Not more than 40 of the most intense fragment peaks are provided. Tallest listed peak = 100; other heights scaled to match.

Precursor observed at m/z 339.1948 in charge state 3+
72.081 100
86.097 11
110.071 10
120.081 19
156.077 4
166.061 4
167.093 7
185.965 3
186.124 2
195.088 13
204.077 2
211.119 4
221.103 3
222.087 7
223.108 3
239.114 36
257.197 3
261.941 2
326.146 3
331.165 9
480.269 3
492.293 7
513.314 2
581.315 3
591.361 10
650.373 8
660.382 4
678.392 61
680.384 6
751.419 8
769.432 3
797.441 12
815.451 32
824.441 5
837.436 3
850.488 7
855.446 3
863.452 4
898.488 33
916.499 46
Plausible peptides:
- VTHSVRIGF, 99%
Calculated mass: 1014.5611 Da
Error: +1.5 ppm
Backbone bonds with an ion: 8 of 8
Residues whose order the peaks leave open: none
Matched peaks:
72.081 100 V immonium
86.097 11 L/I immonium
110.071 10 H immonium
120.081 19 F immonium
156.077 4 none
166.061 4 none
167.093 7 none
185.965 3 none
186.124 2 none
195.088 13 none
204.077 2 none
211.119 4 internal TH-28
221.103 3 internal TH-18
222.087 7 none
223.108 3 y(2)
239.114 36 internal TH
257.197 3 none
261.941 2 none
326.146 3 internal THS
331.165 9 none
480.269 3 internal HSVR
492.293 7 y(4)
513.314 2 none
581.315 3 none
591.361 10 y(5)
650.373 8 none
660.382 4 y(6)-18
678.392 61 y(6)
680.384 6 b(6)
751.419 8 none
769.432 3 none
797.441 12 y(7)-18
815.451 32 y(7)
824.441 5 none
837.436 3 none
850.488 7 b(8)
855.446 3 none
863.452 4 none
898.488 33 y(8)-18
916.499 46 y(8)

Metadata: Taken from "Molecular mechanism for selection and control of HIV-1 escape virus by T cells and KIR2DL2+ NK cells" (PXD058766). The study covers Homo sapiens and Human immunodeficiency virus 1. Conditions of this sample: strain: CD4.221-C*12:02; material: B lymphoblastoid cells; treatment: HIV-1 NL4-3 PolV472A infection; genotype: virus Pol V472A mutant; time: 3 days post infection; extract: HLA class I peptides (W6/32 immunoprecipitation); fraction: even fraction pool. Keep in mind that nobody digested this sample with a protease before measuring it. For these measurements the instrument was Q Exactive HF.